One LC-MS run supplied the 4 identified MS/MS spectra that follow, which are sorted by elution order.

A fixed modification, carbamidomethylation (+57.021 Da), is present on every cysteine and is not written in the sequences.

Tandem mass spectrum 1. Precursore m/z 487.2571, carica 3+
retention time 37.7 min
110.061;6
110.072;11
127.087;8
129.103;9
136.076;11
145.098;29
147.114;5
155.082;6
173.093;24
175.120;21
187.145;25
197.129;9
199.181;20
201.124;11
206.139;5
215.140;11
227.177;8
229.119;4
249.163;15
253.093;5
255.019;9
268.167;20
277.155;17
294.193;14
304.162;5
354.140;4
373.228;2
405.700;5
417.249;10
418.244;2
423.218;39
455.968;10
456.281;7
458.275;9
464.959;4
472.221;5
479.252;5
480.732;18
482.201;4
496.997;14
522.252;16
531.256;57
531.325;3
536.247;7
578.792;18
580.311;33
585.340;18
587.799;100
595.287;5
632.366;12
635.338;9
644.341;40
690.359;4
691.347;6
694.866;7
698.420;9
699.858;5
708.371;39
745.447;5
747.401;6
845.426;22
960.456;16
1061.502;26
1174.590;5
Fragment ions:
| m/z | ion |
|---|---|
| 175.120 | y(1) |
| 304.162 | y(2) |
| 417.249 | y(3) |
| 580.311 | y(4) |
| 708.371 | y(5) |
| 845.426 | y(6) |
| 423.218 | y(6)++ |
| 960.456 | y(7) |
| 480.732 | y(7)++ |
| 1061.502 | y(8) |
| 531.256 | y(8)++ |
| 1174.590 | y(9) |
| 587.799 | y(9)++ |
| 644.341 | y(10)++ |
| 694.866 | y(11)++ |
| 173.093 | b(2) |
| 690.359 | y(5)-H2O |
| 691.347 | y(5)-NH3 |
| 472.221 | y(7)-NH3++ |
| 635.338 | y(10)-H2O++ |
| 155.082 | b(2)-H2O |
| 268.167 | b(3)-H2O |
| 145.098 | a(2) |
| 187.145 | internal TI-CO |
| 197.129 | internal TI-H2O |
| 199.181 | internal IL-CO |
| 215.140 | internal TI |
| 227.177 | internal IL |
| 249.163 | internal YL-CO |
| 253.093 | internal DH |
| 277.155 | internal YL |
| 354.140 | internal TDH |
| 482.201 | internal TDHQ |
| 110.072 | imm H |
| 136.076 | imm Y |
Matches:
- ATILTDHQYLER	firm

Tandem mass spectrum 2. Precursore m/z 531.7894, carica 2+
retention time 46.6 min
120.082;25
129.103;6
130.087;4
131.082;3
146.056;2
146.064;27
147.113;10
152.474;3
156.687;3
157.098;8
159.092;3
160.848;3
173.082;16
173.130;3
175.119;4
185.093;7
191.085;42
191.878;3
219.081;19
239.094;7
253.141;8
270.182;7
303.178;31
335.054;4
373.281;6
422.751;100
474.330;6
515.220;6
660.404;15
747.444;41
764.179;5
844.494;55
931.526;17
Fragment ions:
| m/z | ion |
|---|---|
| 147.113 | y(1) |
| 373.281 | y(3) |
| 474.330 | y(4) |
| 660.404 | y(5) |
| 747.444 | y(6) |
| 844.494 | y(7) |
| 422.751 | y(7)++ |
| 931.526 | y(8) |
| 219.081 | b(2) |
| 129.103 | y(1)-H2O |
| 130.087 | y(1)-NH3 |
| 191.085 | a(2) |
| 157.098 | internal SP-CO |
| 185.093 | internal SP |
| 159.092 | imm W |
Matches:
- MSPSWTLLK	firm

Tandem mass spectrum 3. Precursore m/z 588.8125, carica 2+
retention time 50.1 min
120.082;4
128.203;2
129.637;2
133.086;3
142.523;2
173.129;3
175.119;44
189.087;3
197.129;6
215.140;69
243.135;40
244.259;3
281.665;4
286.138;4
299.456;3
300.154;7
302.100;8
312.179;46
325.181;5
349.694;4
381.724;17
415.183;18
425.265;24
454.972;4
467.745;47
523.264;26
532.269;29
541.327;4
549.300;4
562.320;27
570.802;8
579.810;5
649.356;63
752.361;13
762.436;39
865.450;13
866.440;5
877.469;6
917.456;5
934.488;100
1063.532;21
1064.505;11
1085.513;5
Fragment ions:
| m/z | ion |
|---|---|
| 175.119 | y(1) |
| 312.179 | y(2) |
| 425.265 | y(3) |
| 562.320 | y(4) |
| 649.356 | y(5) |
| 325.181 | y(5)++ |
| 762.436 | y(6) |
| 381.724 | y(6)++ |
| 877.469 | y(7) |
| 934.488 | y(8) |
| 467.745 | y(8)++ |
| 1063.532 | y(9) |
| 532.269 | y(9)++ |
| 243.135 | b(2) |
| 300.154 | b(3) |
| 415.183 | b(4) |
| 752.361 | b(7) |
| 865.450 | b(8) |
| 917.456 | y(8)-NH3 |
| 523.264 | y(9)-H2O++ |
| 215.140 | a(2) |
| 579.810 | precursor-H2O++ |
| 286.138 | internal GDL |
| 302.100 | internal EGD |
Matches:
- LEGDLSHIHR	firm

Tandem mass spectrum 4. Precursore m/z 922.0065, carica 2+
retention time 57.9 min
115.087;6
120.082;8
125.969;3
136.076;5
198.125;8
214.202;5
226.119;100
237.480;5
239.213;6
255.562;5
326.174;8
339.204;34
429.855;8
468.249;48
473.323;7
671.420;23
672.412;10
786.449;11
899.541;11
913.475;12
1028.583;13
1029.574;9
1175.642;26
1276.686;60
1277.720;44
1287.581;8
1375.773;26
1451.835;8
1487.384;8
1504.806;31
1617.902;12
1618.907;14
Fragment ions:
| m/z | ion |
|---|---|
| 671.420 | y(6) |
| 786.449 | y(7) |
| 899.541 | y(8) |
| 1028.583 | y(9) |
| 1175.642 | y(10) |
| 1276.686 | y(11) |
| 1375.773 | y(12) |
| 1504.806 | y(13) |
| 1617.902 | y(14) |
| 226.119 | b(2) |
| 339.204 | b(3) |
| 468.249 | b(4) |
| 198.125 | a(2) |
| 913.475 | precursor-NH3++ |
| 120.082 | imm F |
| 1618.907 | y(14) isotope |
Matches:
- PQIEVTFEIDVNGILR	firm

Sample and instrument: Biological source: Homo sapiens. Peptide fragmentation: HCD.